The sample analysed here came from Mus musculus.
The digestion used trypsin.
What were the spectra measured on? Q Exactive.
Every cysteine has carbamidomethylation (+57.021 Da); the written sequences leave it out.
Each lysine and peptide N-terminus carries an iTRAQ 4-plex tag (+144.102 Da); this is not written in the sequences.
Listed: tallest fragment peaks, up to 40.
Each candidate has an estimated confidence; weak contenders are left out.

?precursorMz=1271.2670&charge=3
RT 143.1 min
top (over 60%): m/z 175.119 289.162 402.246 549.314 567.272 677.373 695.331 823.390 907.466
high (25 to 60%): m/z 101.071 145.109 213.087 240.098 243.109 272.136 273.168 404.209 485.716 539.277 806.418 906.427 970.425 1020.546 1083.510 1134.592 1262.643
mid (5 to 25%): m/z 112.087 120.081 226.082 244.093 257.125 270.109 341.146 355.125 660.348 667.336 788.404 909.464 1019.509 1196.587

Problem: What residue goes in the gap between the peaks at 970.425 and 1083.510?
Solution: A residue mass of 113.084, that of leucine or isoleucine (L/I), matches the observed gap of 113.085.

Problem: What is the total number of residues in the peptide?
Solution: Length: 31 residues.

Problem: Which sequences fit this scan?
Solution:
1. QMYQQM[Oxidation]LLEGGVNQEDGPDQQQNLTEQFLNR (near certain, 99%)

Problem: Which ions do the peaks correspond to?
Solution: y1 175.119, y2 289.162, b5 823.390, y7 907.466, y5 677.373, y4 549.314, y3 402.246, b4 695.331, b3 567.272, b6 970.425, y6 806.418, b1 273.168, y9 1134.592, b6-CH4SO 906.427, b2 404.209, b7 1083.510, y8 1020.546, y2-NH3 272.136, y10 1262.643, internal PD 213.087, a3 539.277, internal NQ 243.109, Imm-Q 101.071, intact tag 145.109, internal DQ 244.093, internal DGP 270.109, internal PDQ 341.146, internal QQ 257.125, y5-NH3 660.348, a4 667.336, b8 1196.587, Imm-F 120.081, b7-CH4SO 1019.509, y6-H2O 788.404, Imm-R-NH3 112.087

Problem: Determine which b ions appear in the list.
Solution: b1, b2, b3, b4, b5, b6, b7 and b8.

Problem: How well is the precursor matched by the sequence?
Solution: Taking 1271.2639 as the calculated m/z, the error equals +2.4 ppm.